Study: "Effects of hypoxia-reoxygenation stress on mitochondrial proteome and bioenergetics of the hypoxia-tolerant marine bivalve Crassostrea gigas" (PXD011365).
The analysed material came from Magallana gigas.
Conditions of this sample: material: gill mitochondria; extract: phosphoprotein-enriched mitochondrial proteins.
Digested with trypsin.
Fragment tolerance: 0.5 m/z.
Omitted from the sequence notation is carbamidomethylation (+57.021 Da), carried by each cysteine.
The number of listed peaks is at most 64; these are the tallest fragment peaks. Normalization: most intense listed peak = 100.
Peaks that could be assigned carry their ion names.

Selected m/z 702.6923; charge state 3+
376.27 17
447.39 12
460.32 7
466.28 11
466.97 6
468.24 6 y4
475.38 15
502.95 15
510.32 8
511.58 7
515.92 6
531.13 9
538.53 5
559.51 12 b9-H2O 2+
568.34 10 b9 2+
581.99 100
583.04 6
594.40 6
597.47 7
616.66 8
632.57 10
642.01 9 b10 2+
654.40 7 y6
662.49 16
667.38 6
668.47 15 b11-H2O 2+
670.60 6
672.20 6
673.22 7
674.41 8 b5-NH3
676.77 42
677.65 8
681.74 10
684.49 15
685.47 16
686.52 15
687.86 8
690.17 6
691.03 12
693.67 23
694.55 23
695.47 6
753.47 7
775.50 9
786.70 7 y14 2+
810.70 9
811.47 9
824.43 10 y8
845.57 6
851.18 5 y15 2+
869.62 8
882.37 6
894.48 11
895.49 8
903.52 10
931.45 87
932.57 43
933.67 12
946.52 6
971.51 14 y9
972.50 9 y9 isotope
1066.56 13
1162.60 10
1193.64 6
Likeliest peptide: EIYERPPHIFAVADSAYK [high]
Mods: none
Chemical formula: C98H144N24O28
Mass error: -1.5 ppm
Explained intensity: 13%
Observed mass: 2105.055 Da
Order taken from the database: E1-Y3, R5-I9, A11-V12, A13-D14, S15-K18